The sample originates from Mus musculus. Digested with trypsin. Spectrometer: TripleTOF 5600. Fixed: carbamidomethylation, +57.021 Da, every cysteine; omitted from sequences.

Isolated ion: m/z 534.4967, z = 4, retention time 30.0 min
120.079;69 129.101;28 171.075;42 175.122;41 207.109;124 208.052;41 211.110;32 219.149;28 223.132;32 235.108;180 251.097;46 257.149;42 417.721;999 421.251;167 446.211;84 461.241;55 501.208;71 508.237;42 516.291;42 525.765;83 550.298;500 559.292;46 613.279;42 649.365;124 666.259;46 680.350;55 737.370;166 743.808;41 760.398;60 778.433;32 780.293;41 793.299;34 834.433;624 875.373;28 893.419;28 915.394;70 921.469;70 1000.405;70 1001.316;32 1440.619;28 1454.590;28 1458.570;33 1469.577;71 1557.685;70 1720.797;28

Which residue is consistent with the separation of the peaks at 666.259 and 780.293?
That is a gap of 114.034, so it matches asparagine (N) (residue mass 114.043).

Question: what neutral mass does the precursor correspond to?
That works out to 2133.958 Da: (m/z − 1.00728) × 4.

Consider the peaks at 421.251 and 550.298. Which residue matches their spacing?
With a residue mass of 129.043, glutamate (E) matches the gap of 129.047.

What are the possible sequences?
* (ac)-AHYHDNYGKNDEVEFVR - high, 99%

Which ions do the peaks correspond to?
175.122 (y1), 421.251 (y3), 550.298 (y4), 649.365 (y5), 893.419 (y7), 666.259 (b5), 780.293 (b6), 1000.405 (b8), 743.808 (b12++), 760.398 (y6-H2O), 559.292 (y9-H2O++), 1469.577 (b12-NH3), 120.079 (imm F)

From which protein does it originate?
Uricase (Uox, P25688), residues 2 to 18.

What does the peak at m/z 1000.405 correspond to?
The ion at m/z 1000.405 is b8, corresponding to the first 8 residues (AHYHDNYG), charge 1+.